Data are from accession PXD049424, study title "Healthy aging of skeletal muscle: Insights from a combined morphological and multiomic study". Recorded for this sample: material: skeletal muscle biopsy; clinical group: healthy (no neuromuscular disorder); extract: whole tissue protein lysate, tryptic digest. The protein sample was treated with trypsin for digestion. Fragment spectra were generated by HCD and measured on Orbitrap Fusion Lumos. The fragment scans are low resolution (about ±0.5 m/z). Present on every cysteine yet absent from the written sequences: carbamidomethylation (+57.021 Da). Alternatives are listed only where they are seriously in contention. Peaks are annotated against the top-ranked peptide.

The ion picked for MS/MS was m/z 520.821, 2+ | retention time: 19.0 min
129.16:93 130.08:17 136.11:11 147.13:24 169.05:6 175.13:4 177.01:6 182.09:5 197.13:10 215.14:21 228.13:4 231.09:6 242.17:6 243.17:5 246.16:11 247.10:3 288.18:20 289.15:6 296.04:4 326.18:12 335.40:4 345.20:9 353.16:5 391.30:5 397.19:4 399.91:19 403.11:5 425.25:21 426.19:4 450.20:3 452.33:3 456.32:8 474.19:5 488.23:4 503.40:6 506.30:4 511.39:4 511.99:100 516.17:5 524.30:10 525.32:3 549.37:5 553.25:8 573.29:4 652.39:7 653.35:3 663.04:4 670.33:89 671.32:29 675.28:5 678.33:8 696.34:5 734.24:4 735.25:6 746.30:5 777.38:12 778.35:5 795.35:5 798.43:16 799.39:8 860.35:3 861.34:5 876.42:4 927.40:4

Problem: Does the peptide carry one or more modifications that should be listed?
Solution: None to report.

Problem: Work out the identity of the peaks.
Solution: {"y1 +K": 147.13, "y2 +V": 246.16, "y3 +V": 345.20, "y4 +E": 474.19, "y5 +V": 573.29, "y6 +P": 670.33, "y7 +K": 798.43, "y7++": 399.91, "b6": 696.34, "b7 +V": 795.35, "y1-H2O": 129.16, "y2-H2O": 228.13, "y6-H2O": 652.39, "b3-H2O": 353.16, "b4-H2O": 450.20, "b5-H2O": 549.37, "b6-H2O": 678.33, "b7-H2O": 777.38, "b8-H2O": 876.42, "a2": 215.14, "y8++ or y4-H2O": 456.32, "prec-H2O++": 511.99, "y6 M+1": 671.32, "y7 M+1": 799.39}

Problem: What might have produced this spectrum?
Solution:
1. ELKPVEVVK [very high]